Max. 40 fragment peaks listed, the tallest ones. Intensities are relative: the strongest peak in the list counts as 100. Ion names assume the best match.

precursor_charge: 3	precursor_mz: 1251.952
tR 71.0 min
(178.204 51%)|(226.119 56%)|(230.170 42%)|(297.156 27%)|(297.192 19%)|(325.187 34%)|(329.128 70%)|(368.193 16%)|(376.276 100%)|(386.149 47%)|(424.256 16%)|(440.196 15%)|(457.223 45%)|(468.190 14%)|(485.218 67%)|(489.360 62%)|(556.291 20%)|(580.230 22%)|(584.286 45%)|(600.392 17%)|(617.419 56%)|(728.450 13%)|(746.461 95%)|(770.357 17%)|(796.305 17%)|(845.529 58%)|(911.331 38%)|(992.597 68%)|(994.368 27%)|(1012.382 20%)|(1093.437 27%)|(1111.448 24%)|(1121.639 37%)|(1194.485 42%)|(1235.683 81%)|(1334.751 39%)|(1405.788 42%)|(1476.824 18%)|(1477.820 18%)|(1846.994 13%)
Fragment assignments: y1 +K(tmt) = 376.276, y2 +L = 489.360, y3 +Q = 617.419, y4 +E = 746.461, y5 +V = 845.529, y6 +F = 992.597, y7 +E = 1121.639, y8 +N = 1235.683, y9 +V = 1334.751, y10 +A = 1405.788, y11 +A = 1476.824, b3 +C(cam)PA = 329.128, b4 +G = 386.149, b5 +V = 485.218, b6 +V = 584.286, y3-NH3 = 600.392, y4-H2O = 728.450, a5 = 457.223, a6 = 556.291, internal PQ = 226.119, internal PQA = 297.156, internal PAGV = 325.187, internal PQAA = 368.193, internal PAGVV = 424.256, internal PAC(cam)HN = 580.230, cleaved tag = 230.170, y11 iso1 = 1477.820
Possible sequences:
#1 C(cam)PAGVVPAC(cam)HNSEDTVTISGPQAAVNEFVEQLK(tmt) (fairly high)
Cleavages seen: 15 of 32; Source protein: Fatty acid synthase (Fasn, P19096); Residues: 634-666; Species: Mus musculus; Precursor neutral mass: 3752.834 Da

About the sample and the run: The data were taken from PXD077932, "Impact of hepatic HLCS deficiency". Sample origin: Mus musculus. Sample conditions: run type: fraction series; material: liver; genotype: Hlcs floxed; time: 24 h fasted; tmt mix: eGFP-injected control and iCre-injected Hlcs liver knockout; fraction: 13. Digestion was done with trypsin. The mass spectrometer used was Orbitrap Fusion Lumos, with HCD as the fragmentation method.